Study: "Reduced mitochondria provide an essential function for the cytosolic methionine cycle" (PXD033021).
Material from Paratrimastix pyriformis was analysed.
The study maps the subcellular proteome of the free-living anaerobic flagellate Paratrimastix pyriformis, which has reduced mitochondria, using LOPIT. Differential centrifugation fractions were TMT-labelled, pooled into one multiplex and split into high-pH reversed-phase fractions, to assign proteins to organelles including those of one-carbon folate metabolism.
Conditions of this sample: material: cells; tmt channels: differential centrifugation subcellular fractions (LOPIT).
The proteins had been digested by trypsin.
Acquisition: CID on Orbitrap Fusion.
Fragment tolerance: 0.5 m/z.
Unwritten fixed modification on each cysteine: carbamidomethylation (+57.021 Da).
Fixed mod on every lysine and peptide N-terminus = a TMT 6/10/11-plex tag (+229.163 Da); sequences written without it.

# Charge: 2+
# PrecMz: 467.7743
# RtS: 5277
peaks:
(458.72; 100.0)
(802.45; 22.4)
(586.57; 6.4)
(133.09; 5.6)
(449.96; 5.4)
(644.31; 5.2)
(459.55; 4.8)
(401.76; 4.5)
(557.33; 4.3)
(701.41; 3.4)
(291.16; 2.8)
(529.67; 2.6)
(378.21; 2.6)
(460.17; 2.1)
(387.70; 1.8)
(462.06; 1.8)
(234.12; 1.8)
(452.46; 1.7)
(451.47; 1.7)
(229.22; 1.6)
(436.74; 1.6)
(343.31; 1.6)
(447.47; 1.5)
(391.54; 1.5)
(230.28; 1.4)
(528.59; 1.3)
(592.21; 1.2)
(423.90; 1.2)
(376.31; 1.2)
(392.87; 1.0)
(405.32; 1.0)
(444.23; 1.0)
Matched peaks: 133.09 -> y1 +N | 234.12 -> y2 +T | 291.16 -> y3 +G | 378.21 -> y4 +S | 557.33 -> b3 +ITL | 644.31 -> b4 +S | 701.41 -> b5 +G | 802.45 -> b6 +T | 458.72 -> p-H2O²⁺
Peptide: ITLSGTN
Match confidence: 0.99
Alternatives: none found
Chemical formula: C37[13C]4H72N9[15N]O14
Monoisotopic mass: 933.5334 Da
Error: +0.7 ppm
Cleavages seen: 4 of 6
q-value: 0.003
Observed mass: 933.534 Da
Order taken from the database: I1-L3